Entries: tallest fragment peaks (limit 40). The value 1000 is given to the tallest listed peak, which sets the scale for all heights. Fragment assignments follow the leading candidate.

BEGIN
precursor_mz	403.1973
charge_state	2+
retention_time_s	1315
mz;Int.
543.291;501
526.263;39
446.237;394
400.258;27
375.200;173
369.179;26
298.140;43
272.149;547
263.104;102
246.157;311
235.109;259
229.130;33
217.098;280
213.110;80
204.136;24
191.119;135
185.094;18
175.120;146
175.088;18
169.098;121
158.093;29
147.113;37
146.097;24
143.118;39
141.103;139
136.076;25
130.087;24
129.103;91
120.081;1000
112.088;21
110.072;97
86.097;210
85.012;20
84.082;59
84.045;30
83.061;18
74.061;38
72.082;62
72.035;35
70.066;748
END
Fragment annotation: 175.120 y1 | 246.157 y2 | 375.200 y3 | 446.237 y4 | 543.291 y5 | 272.149 y5^2 | 263.104 b2 | 158.093 y1-17 | 229.130 y2-17 | 526.263 y5-17 | 235.109 a2 | 141.103 internal PA-28 | 169.098 internal PA | 298.140 internal PAE | 369.179 internal PAEA | 70.066 immonium P | 84.045 immonium E-18 | 112.088 immonium R-17 | 120.081 immonium F
First choice: FDPAEAR
Assignment confidence: 99%
Lower-ranked matches: none in contention
Modifications: none
Theoretical neutral mass: 804.3766 Da
Error: +4.3 ppm
Bond coverage: 5 of 6
From protein: Hydroxylamine oxidoreductase (hao, Q1PX48)
Measured neutral mass: 804.380 Da

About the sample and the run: The study's record names Candidatus Kuenenia stuttgartensis and Candidatus Brocadia sapporoensis. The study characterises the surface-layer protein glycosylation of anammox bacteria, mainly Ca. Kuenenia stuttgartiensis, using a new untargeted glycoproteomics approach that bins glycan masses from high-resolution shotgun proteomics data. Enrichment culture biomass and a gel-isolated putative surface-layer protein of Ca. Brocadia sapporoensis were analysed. Bead-beating lysis, TCA precipitation, reduction/alkylation, trypsin digestion, HLB desalting, optional ZIC glycopeptide enrichment or in-gel digestion; nanoLC C18 on Q Exactive Plus, DDA top10 (MS2 17K or 140K resolution). Conditions of this sample: material: enrichment culture biomass. Cleaved with trypsin. Ion dissociation was performed by HCD.